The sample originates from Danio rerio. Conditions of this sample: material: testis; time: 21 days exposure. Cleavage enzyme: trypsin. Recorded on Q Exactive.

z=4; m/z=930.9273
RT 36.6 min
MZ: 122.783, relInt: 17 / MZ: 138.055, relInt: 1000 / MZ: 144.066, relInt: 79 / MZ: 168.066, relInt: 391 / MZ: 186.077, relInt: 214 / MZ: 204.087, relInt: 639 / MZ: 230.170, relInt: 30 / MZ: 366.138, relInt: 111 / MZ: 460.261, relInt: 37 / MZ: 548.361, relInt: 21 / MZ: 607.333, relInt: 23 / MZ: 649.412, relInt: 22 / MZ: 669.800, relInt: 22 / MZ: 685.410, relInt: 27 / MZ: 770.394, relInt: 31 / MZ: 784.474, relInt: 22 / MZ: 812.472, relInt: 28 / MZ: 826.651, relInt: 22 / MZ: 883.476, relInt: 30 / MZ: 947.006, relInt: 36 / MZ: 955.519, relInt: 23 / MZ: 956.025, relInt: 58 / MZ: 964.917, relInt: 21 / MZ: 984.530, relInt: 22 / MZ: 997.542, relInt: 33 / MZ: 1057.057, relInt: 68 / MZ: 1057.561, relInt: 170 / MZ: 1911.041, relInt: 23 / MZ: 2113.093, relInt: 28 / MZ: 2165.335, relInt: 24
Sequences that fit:
* (+229.16)-TEFYLTNYTTAK(+229.16) carrying about 1810 Da of N-glycan of unsettled composition, taking the precursor as the M+1 isotope peak [good, 90%]
Precursor neutral mass: 3719.680 Da
Fragment ions: 138.055 (ox HexNAc fragment); 144.066 (ox HexNAc fragment); 168.066 (ox HexNAc-2H2O); 186.077 (ox HexNAc-H2O); 204.087 (ox HexNAc); 230.170 (whole tag); 366.138 (ox HexHexNAc); 460.261 (b2); 548.361 (y3); 607.333 (b3); 649.412 (y4); 770.394 (b4); 812.472 (y5); 883.476 (b5); 955.519 (Y0 2+); 984.530 (b6); 1057.057 (Y1 2+); 1057.561 (Y1 2+ iso1)